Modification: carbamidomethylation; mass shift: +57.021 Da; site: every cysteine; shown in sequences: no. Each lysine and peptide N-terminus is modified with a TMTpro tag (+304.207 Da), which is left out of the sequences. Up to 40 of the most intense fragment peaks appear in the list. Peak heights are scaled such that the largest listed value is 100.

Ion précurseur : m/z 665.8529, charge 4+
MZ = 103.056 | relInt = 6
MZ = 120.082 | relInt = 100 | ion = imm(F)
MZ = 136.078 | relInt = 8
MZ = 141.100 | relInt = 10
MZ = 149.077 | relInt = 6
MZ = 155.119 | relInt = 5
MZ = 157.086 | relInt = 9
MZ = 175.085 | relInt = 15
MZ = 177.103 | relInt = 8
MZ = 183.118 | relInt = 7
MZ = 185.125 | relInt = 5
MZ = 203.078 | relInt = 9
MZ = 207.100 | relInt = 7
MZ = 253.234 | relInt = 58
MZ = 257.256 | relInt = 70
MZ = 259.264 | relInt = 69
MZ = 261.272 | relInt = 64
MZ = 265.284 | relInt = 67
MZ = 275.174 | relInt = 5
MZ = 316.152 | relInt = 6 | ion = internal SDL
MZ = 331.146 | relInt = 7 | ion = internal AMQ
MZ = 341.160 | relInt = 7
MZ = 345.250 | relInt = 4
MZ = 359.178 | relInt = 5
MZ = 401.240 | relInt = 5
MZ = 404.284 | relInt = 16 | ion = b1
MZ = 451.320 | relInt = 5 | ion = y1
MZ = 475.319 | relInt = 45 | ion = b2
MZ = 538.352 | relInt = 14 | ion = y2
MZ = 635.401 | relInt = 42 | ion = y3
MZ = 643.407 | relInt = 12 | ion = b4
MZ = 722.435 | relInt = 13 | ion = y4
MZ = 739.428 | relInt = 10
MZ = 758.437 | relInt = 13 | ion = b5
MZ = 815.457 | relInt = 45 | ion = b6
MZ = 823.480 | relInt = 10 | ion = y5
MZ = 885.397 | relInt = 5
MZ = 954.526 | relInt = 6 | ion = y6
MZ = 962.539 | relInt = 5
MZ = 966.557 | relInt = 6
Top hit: VAPADGFSDLAMQVMTSPSK
Posterior probability: 0.99
Also possible: none
Modifications: only the fixed ones | Molecular formula: C104[13C]14H192N24[15N]4O36S2 | Calculated monoisotopic mass: 2659.3847 Da | Backbone bonds with an ion: 11 of 19 | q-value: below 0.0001 | Neutral mass: 2659.382 Da | Stretches of unproven order: P3-A4, F7-V14

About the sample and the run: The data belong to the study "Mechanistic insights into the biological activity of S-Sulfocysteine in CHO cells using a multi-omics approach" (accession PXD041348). The sample originates from Cricetulus griseus. The sample: run type: fraction series; strain: CHO-K1 GS; material: cells; extract: tryptic peptides, high pH reversed-phase fraction; fraction: fraction 4. Digest: trypsin. Spectra were acquired on timsTOF Pro.